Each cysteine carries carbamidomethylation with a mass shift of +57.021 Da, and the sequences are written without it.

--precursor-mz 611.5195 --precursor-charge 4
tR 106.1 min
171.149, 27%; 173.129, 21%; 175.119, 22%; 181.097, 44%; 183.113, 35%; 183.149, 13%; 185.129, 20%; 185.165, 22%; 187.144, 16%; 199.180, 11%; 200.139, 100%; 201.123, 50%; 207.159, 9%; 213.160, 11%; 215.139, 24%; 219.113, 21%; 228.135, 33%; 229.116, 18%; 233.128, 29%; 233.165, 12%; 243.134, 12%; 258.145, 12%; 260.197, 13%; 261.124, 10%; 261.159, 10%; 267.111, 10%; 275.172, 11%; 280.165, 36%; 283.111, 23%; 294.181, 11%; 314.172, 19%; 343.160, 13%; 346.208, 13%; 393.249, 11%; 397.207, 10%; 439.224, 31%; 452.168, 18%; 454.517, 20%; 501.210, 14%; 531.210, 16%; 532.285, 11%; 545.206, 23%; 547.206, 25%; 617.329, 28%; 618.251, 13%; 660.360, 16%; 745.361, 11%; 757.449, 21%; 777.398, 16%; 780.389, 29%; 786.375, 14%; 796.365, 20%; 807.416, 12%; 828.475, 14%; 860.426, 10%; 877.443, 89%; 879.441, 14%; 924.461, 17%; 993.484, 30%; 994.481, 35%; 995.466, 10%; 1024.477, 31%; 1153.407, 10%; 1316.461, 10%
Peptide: MYM[+15.9949]SEHGDWYHIPYGNDAIK
Assignment confidence: 70%
Could also be: M[+15.9949]YMSEHGDWYHIPYGNDAIK 15%
Fragment matches under the best match: 260.20 = y2, 439.22 = y8++, 617.33 = y6, 780.39 = y7, 877.44 = y8, 1153.41 = b9, 1316.46 = b10
Probably mixed in: NIDAFGAWAQK (2+, m/z 610.81): 228.14 = b2, 275.17 = y2, 343.16 = b3, 346.21 = y3, 532.29 = y4, 807.42 = y7, 993.48 = y9

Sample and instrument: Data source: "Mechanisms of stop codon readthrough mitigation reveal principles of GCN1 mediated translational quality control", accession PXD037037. The study covers Caenorhabditis elegans and Homo sapiens. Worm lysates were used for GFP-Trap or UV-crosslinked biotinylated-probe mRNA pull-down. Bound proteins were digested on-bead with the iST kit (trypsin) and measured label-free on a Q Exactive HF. The peptides result from digestion with trypsin. How were the spectra acquired? On Q Exactive HF, using HCD.